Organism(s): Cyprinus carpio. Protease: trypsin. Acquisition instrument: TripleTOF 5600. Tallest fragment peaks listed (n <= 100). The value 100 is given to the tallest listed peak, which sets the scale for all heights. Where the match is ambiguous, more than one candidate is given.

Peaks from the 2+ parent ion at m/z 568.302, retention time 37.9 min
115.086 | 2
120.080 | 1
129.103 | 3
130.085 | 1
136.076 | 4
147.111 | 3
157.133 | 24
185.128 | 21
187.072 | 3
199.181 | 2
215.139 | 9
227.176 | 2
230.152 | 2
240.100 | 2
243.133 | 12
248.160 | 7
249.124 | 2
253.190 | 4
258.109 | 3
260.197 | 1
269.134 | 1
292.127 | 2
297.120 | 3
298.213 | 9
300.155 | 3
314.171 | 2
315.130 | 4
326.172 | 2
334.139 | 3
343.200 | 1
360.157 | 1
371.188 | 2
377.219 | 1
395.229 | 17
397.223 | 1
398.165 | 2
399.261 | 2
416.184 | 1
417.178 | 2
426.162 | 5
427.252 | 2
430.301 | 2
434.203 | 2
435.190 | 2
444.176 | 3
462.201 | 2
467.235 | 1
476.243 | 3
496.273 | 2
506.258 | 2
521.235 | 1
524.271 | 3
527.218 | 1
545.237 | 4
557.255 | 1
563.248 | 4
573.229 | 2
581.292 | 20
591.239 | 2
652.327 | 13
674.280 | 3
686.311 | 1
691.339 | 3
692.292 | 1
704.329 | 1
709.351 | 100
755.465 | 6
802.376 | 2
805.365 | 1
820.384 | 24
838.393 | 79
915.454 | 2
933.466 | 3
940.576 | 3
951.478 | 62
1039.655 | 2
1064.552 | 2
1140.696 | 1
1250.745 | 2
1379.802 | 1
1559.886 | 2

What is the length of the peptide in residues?
Residues: 11.

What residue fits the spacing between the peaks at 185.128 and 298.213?
The spacing of 113.085 matches leucine or isoleucine (L/I), whose residue mass is 113.084.

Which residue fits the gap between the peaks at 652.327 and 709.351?
The spacing of 57.024 matches glycine (G), whose residue mass is 57.021.

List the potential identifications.
ALLEGAGEFTK [99%]

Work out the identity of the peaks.
- immonium F, 120.08
- y1-18, 129.10
- y1-17, 130.09
- y1, 147.11
- a2, 157.13
- b2, 185.13
- int(EG), 187.07
- int(LL-28), 199.18
- int(LE-28), 215.14
- int(LL), 227.18
- y2-18, 230.15
- int(EGA-18), 240.10
- int(LE), 243.13
- y2, 248.16
- int(FT), 249.12
- int(EGA), 258.11
- b3, 298.21
- int(LEG), 300.16
- int(EGAG), 315.13
- int(GEF), 334.14
- y3-18, 377.22
- y3, 395.23
- a4, 399.26
- b4, 427.25
- int(GEFT), 435.19
- y9-18(2+), 467.24
- y9(2+), 476.24
- y4-18, 506.26
- y4, 524.27
- y5, 581.29
- y6, 652.33
- y7-18, 691.34
- y7, 709.35
- y8-18, 820.38
- y8, 838.39
- y9-18, 933.47
- y9, 951.48
- y10, 1064.55

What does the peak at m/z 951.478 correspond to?
The signal at m/z 951.478 corresponds to y9, namely the last 9 residues (LEGAGEFTK), charge 1+.

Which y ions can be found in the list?
y1, y2, y3, y4, y5, y6, y7, y8, y9 and y10.